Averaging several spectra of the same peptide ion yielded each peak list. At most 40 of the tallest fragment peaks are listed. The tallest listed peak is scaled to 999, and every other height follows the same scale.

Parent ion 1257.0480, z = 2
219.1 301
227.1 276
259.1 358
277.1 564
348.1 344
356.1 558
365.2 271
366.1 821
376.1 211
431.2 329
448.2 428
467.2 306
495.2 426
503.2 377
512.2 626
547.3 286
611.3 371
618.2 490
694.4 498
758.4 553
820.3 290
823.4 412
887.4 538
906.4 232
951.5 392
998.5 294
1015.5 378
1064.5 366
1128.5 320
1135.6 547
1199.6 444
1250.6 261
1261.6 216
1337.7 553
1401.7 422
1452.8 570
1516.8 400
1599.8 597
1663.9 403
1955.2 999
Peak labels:
| m/z | ion |
|---|---|
| 365.2 | y3 |
| 512.2 | y4 |
| 611.3 | y5 |
| 758.4 | y6 |
| 887.4 | y7 |
| 1015.5 | y8 |
| 1128.5 | y9 |
| 1199.6 | y10 |
| 1401.7 | y12 |
| 1516.8 | y13 |
| 1663.9 | y14 |
| 219.1 | b2 |
| 366.1 | b3 |
| 495.2 | b4 |
| 998.5 | y8-NH3 |
| 348.1 | b3-H2O |
| 467.2 | a4 |
Peptide matches:
1) FAM[Oxidation]EPEEFDSDALQEFVM[Oxidation]AFK	confident, 99%
Formula: C113H161N23O38S2; Organism: Rattus norvegicus; Order not fixed by the main ion series: F1-A2, P5-E7, S10-D11, A19-K21

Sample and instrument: The sample material stems from Rattus norvegicus. Fragmentation technique: CID. MS2 resolution: low (0.5 m/z tolerance).